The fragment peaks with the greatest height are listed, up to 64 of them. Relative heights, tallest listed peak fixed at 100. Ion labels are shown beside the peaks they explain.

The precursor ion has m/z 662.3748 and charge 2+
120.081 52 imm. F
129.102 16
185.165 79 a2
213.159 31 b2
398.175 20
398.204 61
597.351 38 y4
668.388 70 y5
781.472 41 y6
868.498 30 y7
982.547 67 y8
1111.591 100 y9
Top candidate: VLENSLAFKFR
Est. probability: 0.99
Next best: -
Modifications: none; Formula: C62H98N16O16; Matched intensity: 84%; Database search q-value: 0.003; Protein: Alpha-2u globulin (Mup4l4, F7EMS3); Position in protein: 66-76; Species: Rattus norvegicus; Observed mass: 1322.735 Da

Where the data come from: The material is from Rattus norvegicus. The sample: method: nanoLC-MS/MS, data-dependent acquisition, label-free. The protease here was trypsin.